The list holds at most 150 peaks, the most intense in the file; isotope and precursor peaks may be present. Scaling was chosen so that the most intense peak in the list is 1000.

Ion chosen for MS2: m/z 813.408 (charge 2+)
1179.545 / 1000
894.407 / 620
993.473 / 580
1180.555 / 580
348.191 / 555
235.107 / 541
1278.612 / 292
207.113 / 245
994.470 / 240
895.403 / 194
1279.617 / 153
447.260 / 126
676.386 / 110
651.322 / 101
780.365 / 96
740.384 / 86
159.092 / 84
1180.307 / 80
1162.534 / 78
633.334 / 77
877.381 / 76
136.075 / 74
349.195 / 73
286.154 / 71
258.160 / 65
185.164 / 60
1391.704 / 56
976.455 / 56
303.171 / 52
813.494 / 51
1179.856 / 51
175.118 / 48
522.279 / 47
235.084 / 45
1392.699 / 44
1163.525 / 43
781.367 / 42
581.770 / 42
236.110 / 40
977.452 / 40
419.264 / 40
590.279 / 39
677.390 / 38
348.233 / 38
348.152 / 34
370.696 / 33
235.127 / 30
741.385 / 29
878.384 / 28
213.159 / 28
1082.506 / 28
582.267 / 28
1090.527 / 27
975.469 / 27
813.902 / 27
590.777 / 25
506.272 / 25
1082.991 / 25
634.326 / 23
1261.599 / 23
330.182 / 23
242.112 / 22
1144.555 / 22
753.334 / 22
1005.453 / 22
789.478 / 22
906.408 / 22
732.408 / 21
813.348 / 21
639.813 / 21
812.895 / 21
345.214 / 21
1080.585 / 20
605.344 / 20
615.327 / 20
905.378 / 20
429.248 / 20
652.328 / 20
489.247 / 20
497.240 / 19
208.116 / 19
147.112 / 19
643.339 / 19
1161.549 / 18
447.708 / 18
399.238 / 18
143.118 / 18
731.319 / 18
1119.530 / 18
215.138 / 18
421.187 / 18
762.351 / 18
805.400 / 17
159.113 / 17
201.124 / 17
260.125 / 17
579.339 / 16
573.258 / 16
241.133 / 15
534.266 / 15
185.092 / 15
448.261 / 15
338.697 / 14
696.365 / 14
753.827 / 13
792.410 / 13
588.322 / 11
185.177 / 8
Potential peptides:
  SFLVWVNEED(-h2o)HLR (confidence 85%)
Mods: dehydration on D10; Chemical formula: C75H108N20O21; Matched intensity: 82%; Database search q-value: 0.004; From protein: Creatine kinase M-type (Ckm, P07310); Location: 224-236; Measured neutral mass: 1624.801 Da; Order taken from the database: S1-F2, D10-L12
Peaks accounted for:
  159.092 Imm-W
  175.118 y1
  185.164 internal LV-CO
  207.113 a2
  208.116 a2 iso1
  213.159 internal LV
  235.084 internal D(-h2o)H
  235.107 b2
  236.110 b2 iso1
  258.160 internal VW-CO
  286.154 internal VW
  330.182 b3-H2O
  348.191 b3
  349.195 b3 iso1
  399.238 internal LVW
  419.264 a4
  429.248 b4-H2O
  447.260 b4
  447.708 y7^2
  448.261 b4 iso1
  497.240 y8^2
  522.279 y4
  581.770 y9-NH3^2
  582.267 y9-NH3^2 iso1
  590.279 y9^2
  590.777 y9^2 iso1
  605.344 a5
  615.327 b5-H2O
  633.334 b5
  639.813 y10^2
  651.322 y5
  652.328 y5 iso1
  696.365 y11^2
  732.408 b6
  762.351 y6-H2O
  780.365 y6
  781.367 y6 iso1
  877.381 y7-NH3
  878.384 y7-NH3 iso1
  894.407 y7
  895.403 y7 iso1
  975.469 y8-H2O
  976.455 y8-NH3
  977.452 y8-NH3 iso1
  993.473 y8
  994.470 y8 iso1
  1161.549 y9-H2O
  1162.534 y9-NH3
  1179.545 y9
  1180.555 y9 iso1
  1261.599 y10-NH3
  1278.612 y10
  1279.617 y10 iso1
  1391.704 y11
  1392.699 y11 iso1

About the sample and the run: Sample from Mus musculus. Proteins were digested with trypsin. Fragmentation by HCD; spectra measured on Orbitrap Fusion Lumos.